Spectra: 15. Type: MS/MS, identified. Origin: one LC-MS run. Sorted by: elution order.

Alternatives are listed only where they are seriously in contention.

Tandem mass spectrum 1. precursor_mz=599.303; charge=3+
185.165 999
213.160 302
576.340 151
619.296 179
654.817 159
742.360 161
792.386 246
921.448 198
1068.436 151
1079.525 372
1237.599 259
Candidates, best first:
1) IVTSSAGTGTTEDTEAKK | 90%
Formula: C73H126N20O32
Calculated monoisotopic mass: 1794.8847 Da
Backbone bonds with an ion: 6 of 17
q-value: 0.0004
Order not shown by the fragments: I1-V2, T3-S5, G7-T8, G9-T10, T11-D13, T14-K18
Matched peaks:
185.165 999 a2
213.160 302 b2
576.340 151 y5
619.296 179 y12^2+
654.817 159 y13^2+
742.360 161 ?
792.386 246 y16^2+
921.448 198 y8
1068.436 151 ?
1079.525 372 y10
1237.599 259 y12

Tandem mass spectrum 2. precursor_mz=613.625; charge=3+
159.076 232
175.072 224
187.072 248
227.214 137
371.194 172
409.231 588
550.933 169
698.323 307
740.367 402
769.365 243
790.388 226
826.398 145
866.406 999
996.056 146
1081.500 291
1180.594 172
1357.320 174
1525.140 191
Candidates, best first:
1) SSSNPSVVSQPASSDPHR | 90%
Formula: C74H119N25O30
Calculated monoisotopic mass: 1837.8555 Da
Backbone bonds with an ion: 7 of 17
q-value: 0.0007
Order not shown by the fragments: S3-V7, S9-Q10, S13-D15, P16-R18
Matched peaks:
159.076 232 AS internal
175.072 224 b2
187.072 248 ?
227.214 137 ?
371.194 172 ?
409.231 588 y3
550.933 169 ?
698.323 307 y6
740.367 402 b8-18
769.365 243 y7
790.388 226 ?
826.398 145 ?
866.406 999 y8
996.056 146 ?
1081.500 291 y10
1180.594 172 y11
1357.320 174 ?
1525.140 191 ?

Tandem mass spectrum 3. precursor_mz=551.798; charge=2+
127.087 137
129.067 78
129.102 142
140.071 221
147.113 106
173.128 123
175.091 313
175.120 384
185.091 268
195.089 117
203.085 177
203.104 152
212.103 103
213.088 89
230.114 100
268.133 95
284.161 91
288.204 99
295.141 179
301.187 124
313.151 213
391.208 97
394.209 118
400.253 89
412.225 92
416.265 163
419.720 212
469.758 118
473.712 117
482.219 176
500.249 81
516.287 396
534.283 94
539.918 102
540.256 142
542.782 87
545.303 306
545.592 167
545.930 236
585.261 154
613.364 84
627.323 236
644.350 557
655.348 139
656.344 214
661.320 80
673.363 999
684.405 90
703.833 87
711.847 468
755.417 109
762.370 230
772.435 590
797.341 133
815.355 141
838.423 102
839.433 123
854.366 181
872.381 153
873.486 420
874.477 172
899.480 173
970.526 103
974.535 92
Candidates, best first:
1) GATTVQEQLR | 99%
Formula: C45H79N15O17
Calculated monoisotopic mass: 1101.5778 Da
Backbone bonds with an ion: 8 of 9
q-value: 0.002
Order not shown by the fragments: G1-A2
Matched peaks:
127.087 137 ?
129.067 78 b2
129.102 142 ?
140.071 221 ?
147.113 106 ?
173.128 123 ?
175.091 313 ?
175.120 384 y1
185.091 268 ?
195.089 117 ?
203.085 177 ?
203.104 152 ?
212.103 103 b3-18
213.088 89 ?
230.114 100 b3
268.133 95 ?
284.161 91 ?
288.204 99 y2
295.141 179 ?
301.187 124 ?
313.151 213 b4-18
391.208 97 ?
394.209 118 ?
400.253 89 ?
412.225 92 b5-18
416.265 163 y3
419.720 212 ?
469.758 118 ?
473.712 117 ?
482.219 176 ?
500.249 81 ?
516.287 396 ?
534.283 94 ?
539.918 102 ?
540.256 142 ?
542.782 87 ?
545.303 306 y4
545.592 167 ?
545.930 236 ?
585.261 154 ?
613.364 84 ?
627.323 236 ?
644.350 557 ?
655.348 139 y5-18
656.344 214 y5-17
661.320 80 ?
673.363 999 y5
684.405 90 ?
703.833 87 ?
711.847 468 ?
755.417 109 y6-17
762.370 230 ?
772.435 590 y6
797.341 133 ?
815.355 141 ?
838.423 102 ?
839.433 123 ?
854.366 181 ?
872.381 153 ?
873.486 420 y7
874.477 172 ?
899.480 173 ?
970.526 103 ?
974.535 92 y8

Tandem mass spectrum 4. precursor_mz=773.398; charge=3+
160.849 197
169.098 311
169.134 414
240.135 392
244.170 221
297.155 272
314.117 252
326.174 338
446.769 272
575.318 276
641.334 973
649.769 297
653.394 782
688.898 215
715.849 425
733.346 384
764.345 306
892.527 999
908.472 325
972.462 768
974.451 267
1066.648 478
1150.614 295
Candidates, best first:
1) REVQQPSM[Oxidation]PVEEPAAPAQLPK | 90%
Formula: C100H164N28O33S
Calculated monoisotopic mass: 2317.1736 Da
Backbone bonds with an ion: 6 of 20
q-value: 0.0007
Order not shown by the fragments: R1-Q5, P6-M8, P9-V10, P13-A15, P16-L19, P20-K21
Matched peaks:
160.849 197 ?
169.098 311 PA internal
169.134 414 ?
240.135 392 PAA internal
244.170 221 y2
297.155 272 PAQ internal
314.117 252 ?
326.174 338 PVE internal
446.769 272 y9^2+
575.318 276 ?
641.334 973 b5
649.769 297 ?
653.394 782 y6
688.898 215 ?
715.849 425 ?
733.346 384 ?
764.345 306 ?
892.527 999 y9
908.472 325 ?
972.462 768 b8
974.451 267 ?
1066.648 478 ?
1150.614 295 y11

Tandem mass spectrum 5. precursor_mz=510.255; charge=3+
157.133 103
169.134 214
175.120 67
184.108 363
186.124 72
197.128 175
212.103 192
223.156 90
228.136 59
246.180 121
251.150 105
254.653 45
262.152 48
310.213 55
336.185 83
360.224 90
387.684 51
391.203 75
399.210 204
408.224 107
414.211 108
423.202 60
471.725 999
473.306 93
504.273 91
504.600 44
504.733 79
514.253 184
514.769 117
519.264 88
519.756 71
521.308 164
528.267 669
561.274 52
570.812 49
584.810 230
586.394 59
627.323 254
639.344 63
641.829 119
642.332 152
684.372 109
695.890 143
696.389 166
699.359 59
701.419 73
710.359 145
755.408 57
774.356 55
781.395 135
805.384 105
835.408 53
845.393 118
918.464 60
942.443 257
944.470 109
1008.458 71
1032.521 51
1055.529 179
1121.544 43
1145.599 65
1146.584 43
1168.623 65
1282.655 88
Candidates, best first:
1) QT[Dehydrated]PVLYAM[Oxidation]LDHSR | 85%
Formula: C67H105N19O20S
Calculated monoisotopic mass: 1527.7504 Da
Backbone bonds with an ion: 9 of 12
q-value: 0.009
Order not shown by the fragments: Q1-T2, P3-V4, L9-D10
Matched peaks:
157.133 103 ?
169.134 214 ?
175.120 67 y1
184.108 363 a2
186.124 72 ?
197.128 175 ?
212.103 192 b2
223.156 90 ?
228.136 59 ?
246.180 121 ?
251.150 105 ?
254.653 45 ?
262.152 48 y2
310.213 55 PVL internal
336.185 83 ?
360.224 90 ?
387.684 51 y6^2+
391.203 75 b4-17
399.210 204 y3
408.224 107 b4
414.211 108 ?
423.202 60 y7^2+
471.725 999 ?
473.306 93 ?
504.273 91 ?
504.600 44 ?
504.733 79 y8^2+
514.253 184 ?
514.769 117 ?
519.264 88 ?
519.756 71 ?
521.308 164 b5
528.267 669 ?
561.274 52 y9^2+
570.812 49 ?
584.810 230 ?
586.394 59 ?
627.323 254 y5
639.344 63 ?
641.829 119 ?
642.332 152 ?
684.372 109 b6
695.890 143 ?
696.389 166 ?
699.359 59 ?
701.419 73 ?
710.359 145 y6-64
755.408 57 b7
774.356 55 y6
781.395 135 y7-64
805.384 105 ?
835.408 53 ?
845.393 118 y7
918.464 60 ?
942.443 257 ?
944.470 109 ?
1008.458 71 y8
1032.521 51 ?
1055.529 179 ?
1121.544 43 y9
1145.599 65 ?
1146.584 43 ?
1168.623 65 ?
1282.655 88 ?

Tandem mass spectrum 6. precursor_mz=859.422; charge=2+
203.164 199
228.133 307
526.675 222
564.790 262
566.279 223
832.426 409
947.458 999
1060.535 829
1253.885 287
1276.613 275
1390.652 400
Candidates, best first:
1) VDLNSEIDTNQNSLR | 90%
Formula: C69H116N22O29
Calculated monoisotopic mass: 1716.8279 Da
Backbone bonds with an ion: 5 of 14
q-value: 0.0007
Order not shown by the fragments: V1-L3, S5-E6, T9-R15
Matched peaks:
203.164 199 ?
228.133 307 LN internal
526.675 222 ?
564.790 262 ?
566.279 223 ?
832.426 409 y7
947.458 999 y8
1060.535 829 y9
1253.885 287 ?
1276.613 275 y11
1390.652 400 y12

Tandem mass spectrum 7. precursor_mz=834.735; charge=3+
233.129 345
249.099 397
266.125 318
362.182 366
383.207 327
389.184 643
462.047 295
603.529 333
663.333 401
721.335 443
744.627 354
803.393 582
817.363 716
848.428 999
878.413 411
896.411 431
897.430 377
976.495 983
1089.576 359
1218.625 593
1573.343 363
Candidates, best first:
1) QHIAETESPYQELQGQRPEVY | 90%
Formula: C109H164N30O38
Calculated monoisotopic mass: 2501.1823 Da
Backbone bonds with an ion: 7 of 20
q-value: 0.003
Order not shown by the fragments: Q1-H2, I3-S8, P9-Q11, G15-Q16, R17-Y21
Matched peaks:
233.129 345 ?
249.099 397 b2-17
266.125 318 b2
362.182 366 b3-17
383.207 327 RPE internal
389.184 643 PYQ internal
462.047 295 ?
603.529 333 ?
663.333 401 y5
721.335 443 ?
744.627 354 ?
803.393 582 ?
817.363 716 ?
848.428 999 y7
878.413 411 b8-18
896.411 431 b8
897.430 377 ?
976.495 983 y8
1089.576 359 y9
1218.625 593 y10
1573.343 363 ?

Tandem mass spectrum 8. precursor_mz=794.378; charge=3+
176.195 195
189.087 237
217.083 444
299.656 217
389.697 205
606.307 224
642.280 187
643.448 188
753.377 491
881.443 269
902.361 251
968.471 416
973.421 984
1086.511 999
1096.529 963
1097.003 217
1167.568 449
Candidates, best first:
1) SELDDRADALQAGASQFETSAAK | 90%
Formula: C98H157N29O40
Calculated monoisotopic mass: 2380.1143 Da
Backbone bonds with an ion: 9 of 22
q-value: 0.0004
Order not shown by the fragments: S1-E2, L3-A9, G13-A14, E18-K23
Matched peaks:
176.195 195 ?
189.087 237 a2
217.083 444 b2
299.656 217 ?
389.697 205 ?
606.307 224 y6
642.280 187 ?
643.448 188 ?
753.377 491 y7
881.443 269 y8
902.361 251 ?
968.471 416 y9
973.421 984 b9
1086.511 999 b10
1096.529 963 y11
1097.003 217 ?
1167.568 449 y12

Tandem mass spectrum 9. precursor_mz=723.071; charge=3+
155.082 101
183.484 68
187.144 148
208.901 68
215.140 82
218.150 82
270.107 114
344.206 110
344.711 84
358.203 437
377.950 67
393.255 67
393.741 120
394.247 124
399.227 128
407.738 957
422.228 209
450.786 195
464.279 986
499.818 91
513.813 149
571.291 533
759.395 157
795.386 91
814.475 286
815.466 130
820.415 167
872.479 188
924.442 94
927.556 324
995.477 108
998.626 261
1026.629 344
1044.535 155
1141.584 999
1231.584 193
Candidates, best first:
1) QRHPPVVLVPGDLGNQLEAK | 90%
Formula: C96H159N29O28
Calculated monoisotopic mass: 2166.1909 Da
Backbone bonds with an ion: 9 of 19
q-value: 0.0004
Order not shown by the fragments: Q1-H3, P4-V6, G11-D12, G14-E18, A19-K20
Matched peaks:
155.082 101 PG internal
183.484 68 ?
187.144 148 ?
208.901 68 ?
215.140 82 ?
218.150 82 y2
270.107 114 PGD internal
344.206 110 ?
344.711 84 ?
358.203 437 b6^2+
377.950 67 ?
393.255 67 ?
393.741 120 ?
394.247 124 ?
399.227 128 b7-17^2+
407.738 957 b7^2+
422.228 209 b3
450.786 195 ?
464.279 986 b8^2+
499.818 91 ?
513.813 149 b9^2+
571.291 533 y11^2+
759.395 157 y7
795.386 91 ?
814.475 286 b7
815.466 130 ?
820.415 167 ?
872.479 188 y8
924.442 94 ?
927.556 324 b8
995.477 108 ?
998.626 261 a9
1026.629 344 b9
1044.535 155 y10
1141.584 999 y11
1231.584 193 ?

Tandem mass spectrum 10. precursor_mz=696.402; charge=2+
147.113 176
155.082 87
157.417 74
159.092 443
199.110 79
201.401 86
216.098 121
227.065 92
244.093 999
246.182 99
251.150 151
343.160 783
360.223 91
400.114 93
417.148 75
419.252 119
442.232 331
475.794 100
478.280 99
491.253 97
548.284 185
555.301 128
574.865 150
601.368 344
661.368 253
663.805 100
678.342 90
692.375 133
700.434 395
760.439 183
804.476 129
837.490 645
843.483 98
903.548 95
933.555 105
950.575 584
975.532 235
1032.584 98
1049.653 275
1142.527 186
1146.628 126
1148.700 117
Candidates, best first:
1) DQVVIHVGALNVK | 99%
Formula: C62H106N18O18
Calculated monoisotopic mass: 1390.7932 Da
Backbone bonds with an ion: 9 of 12
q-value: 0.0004
Order not shown by the fragments: D1-Q2, G8-L10
Matched peaks:
147.113 176 y1
155.082 87 ?
157.417 74 ?
159.092 443 ?
199.110 79 ?
201.401 86 ?
216.098 121 a2
227.065 92 b2-17
244.093 999 b2
246.182 99 y2
251.150 151 IH internal
343.160 783 b3
360.223 91 y3
400.114 93 ?
417.148 75 ?
419.252 119 y8^2+
442.232 331 b4
475.794 100 y9^2+
478.280 99 ?
491.253 97 ?
548.284 185 ?
555.301 128 ?
574.865 150 y11^2+
601.368 344 y6
661.368 253 ?
663.805 100 ?
678.342 90 ?
692.375 133 b6
700.434 395 y7
760.439 183 ?
804.476 129 ?
837.490 645 y8
843.483 98 ?
903.548 95 ?
933.555 105 y9-17
950.575 584 y9
975.532 235 ?
1032.584 98 b10
1049.653 275 y10
1142.527 186 ?
1146.628 126 b11
1148.700 117 y11

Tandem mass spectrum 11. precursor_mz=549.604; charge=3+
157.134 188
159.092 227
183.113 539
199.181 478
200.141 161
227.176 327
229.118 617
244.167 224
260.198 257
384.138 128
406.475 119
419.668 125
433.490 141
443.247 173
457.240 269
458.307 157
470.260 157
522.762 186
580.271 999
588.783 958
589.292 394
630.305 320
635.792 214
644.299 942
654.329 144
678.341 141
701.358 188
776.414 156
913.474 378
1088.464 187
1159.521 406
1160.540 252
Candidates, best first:
1) KAYWQVHMDQLEV | 99%
Formula: C75H111N19O21S
Calculated monoisotopic mass: 1645.7923 Da
Backbone bonds with an ion: 6 of 12
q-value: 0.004
Order not shown by the fragments: K1-A2, Y3-V6, L11-V13
Matched peaks:
157.134 188 ?
159.092 227 imm(W)
183.113 539 b2-17
199.181 478 ?
200.141 161 b2
227.176 327 ?
229.118 617 y2-18
244.167 224 ?
260.198 257 ?
384.138 128 HMD internal
406.475 119 ?
419.668 125 ?
433.490 141 ?
443.247 173 ?
457.240 269 b7^2+
458.307 157 ?
470.260 157 y4-18
522.762 186 b8^2+
580.271 999 b9^2+
588.783 958 ?
589.292 394 ?
630.305 320 ?
635.792 214 b10-17^2+
644.299 942 b10^2+
654.329 144 ?
678.341 141 ?
701.358 188 ?
776.414 156 b6
913.474 378 b7
1088.464 187 ?
1159.521 406 ?
1160.540 252 ?

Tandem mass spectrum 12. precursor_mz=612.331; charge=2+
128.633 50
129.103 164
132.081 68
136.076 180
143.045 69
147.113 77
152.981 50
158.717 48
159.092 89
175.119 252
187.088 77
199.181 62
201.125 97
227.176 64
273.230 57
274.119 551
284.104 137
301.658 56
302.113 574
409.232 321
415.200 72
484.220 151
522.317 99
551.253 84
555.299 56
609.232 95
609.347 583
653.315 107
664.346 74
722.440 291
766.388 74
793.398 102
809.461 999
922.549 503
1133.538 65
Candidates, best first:
1) DWLSISLPHR | 99%
Formula: C56H86N16O15
Calculated monoisotopic mass: 1222.6459 Da
Backbone bonds with an ion: 7 of 9
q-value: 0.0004
Order not shown by the fragments: D1-W2, P8-H9
Matched peaks:
128.633 50 ?
129.103 164 ?
132.081 68 ?
136.076 180 ?
143.045 69 ?
147.113 77 ?
152.981 50 ?
158.717 48 ?
159.092 89 imm(W)
175.119 252 y1
187.088 77 ?
199.181 62 ?
201.125 97 LS internal
227.176 64 ?
273.230 57 ?
274.119 551 a2
284.104 137 b2-18
301.658 56 ?
302.113 574 b2
409.232 321 y3
415.200 72 b3
484.220 151 b4-18
522.317 99 y4
551.253 84 ?
555.299 56 ?
609.232 95 ?
609.347 583 y5
653.315 107 ?
664.346 74 ?
722.440 291 y6
766.388 74 ?
793.398 102 ?
809.461 999 y7
922.549 503 y8
1133.538 65 ?

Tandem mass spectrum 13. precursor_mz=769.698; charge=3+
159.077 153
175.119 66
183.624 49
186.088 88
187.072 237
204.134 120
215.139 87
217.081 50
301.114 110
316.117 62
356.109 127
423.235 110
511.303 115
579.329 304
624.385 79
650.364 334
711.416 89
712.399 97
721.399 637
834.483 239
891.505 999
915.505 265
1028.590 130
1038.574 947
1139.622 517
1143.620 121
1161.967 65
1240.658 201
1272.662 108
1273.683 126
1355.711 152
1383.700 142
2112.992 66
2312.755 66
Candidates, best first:
1) GEIEEDAYQEDLGFSLGHLGK | 90%
Formula: C101H151N25O37
Calculated monoisotopic mass: 2306.0703 Da
Backbone bonds with an ion: 9 of 20
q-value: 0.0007
Order not shown by the fragments: G1-E2, I3-Q9, G13-F14, G17-L19, G20-K21
Matched peaks:
159.077 153 a2
175.119 66 ?
183.624 49 ?
186.088 88 ?
187.072 237 b2
204.134 120 y2
215.139 87 ?
217.081 50 ?
301.114 110 ?
316.117 62 EDA internal
356.109 127 ?
423.235 110 ?
511.303 115 y5
579.329 304 ?
624.385 79 y6
650.364 334 ?
711.416 89 y7
712.399 97 ?
721.399 637 ?
834.483 239 ?
891.505 999 ?
915.505 265 y9
1028.590 130 y10
1038.574 947 ?
1139.622 517 ?
1143.620 121 y11
1161.967 65 ?
1240.658 201 ?
1272.662 108 y12
1273.683 126 ?
1355.711 152 ?
1383.700 142 y13-17
2112.992 66 ?
2312.755 66 ?

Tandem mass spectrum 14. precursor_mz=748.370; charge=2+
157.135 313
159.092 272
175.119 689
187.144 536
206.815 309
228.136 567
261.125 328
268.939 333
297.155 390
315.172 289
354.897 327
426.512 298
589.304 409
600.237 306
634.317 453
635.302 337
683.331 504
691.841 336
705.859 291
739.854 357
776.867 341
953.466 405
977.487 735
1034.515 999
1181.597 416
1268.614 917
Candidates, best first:
1) INSFGTELSKEDR | 95%
Formula: C63H102N18O24
Calculated monoisotopic mass: 1494.7314 Da
Backbone bonds with an ion: 7 of 12
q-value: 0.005
Order not shown by the fragments: T6-L8, S9-D12
Matched peaks:
157.135 313 ?
159.092 272 ?
175.119 689 y1
187.144 536 ?
206.815 309 ?
228.136 567 b2
261.125 328 ?
268.939 333 ?
297.155 390 b3-18
315.172 289 b3
354.897 327 ?
426.512 298 ?
589.304 409 ?
600.237 306 ?
634.317 453 y5
635.302 337 ?
683.331 504 y12-17^2+
691.841 336 y12^2+
705.859 291 ?
739.854 357 prec-17^2+
776.867 341 ?
953.466 405 ?
977.487 735 y8
1034.515 999 y9
1181.597 416 y10
1268.614 917 y11

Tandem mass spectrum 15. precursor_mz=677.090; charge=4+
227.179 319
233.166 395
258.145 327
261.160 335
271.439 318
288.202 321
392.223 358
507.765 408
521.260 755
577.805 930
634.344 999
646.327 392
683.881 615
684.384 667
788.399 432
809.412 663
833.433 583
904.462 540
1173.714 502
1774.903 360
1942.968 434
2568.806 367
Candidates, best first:
1) DTSSRFPLHLLVWNNDYEQLEK picked at isotope +1 | 90%
Formula: C122H182N32O38
Calculated monoisotopic mass: 2703.3293 Da
Backbone bonds with an ion: 6 of 21
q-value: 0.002
Order not shown by the fragments: D1-L8, W13-D16, Y17-K22
Matched peaks:
227.179 319 LL internal
233.166 395 ?
258.145 327 y2-18
261.160 335 ?
271.439 318 ?
288.202 321 ?
392.223 358 ?
507.765 408 ?
521.260 755 b9^2+
577.805 930 b10^2+
634.344 999 b11^2+
646.327 392 ?
683.881 615 b12^2+
684.384 667 b12^2+ isotope
788.399 432 ?
809.412 663 y6
833.433 583 ?
904.462 540 b8
1173.714 502 ?
1774.903 360 ?
1942.968 434 ?
2568.806 367 ?

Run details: Material from Mus musculus was analysed. enzyme=trypsin. The peptide ions were fragmented by HCD; the mass spectrometer was Orbitrap Exploris 480.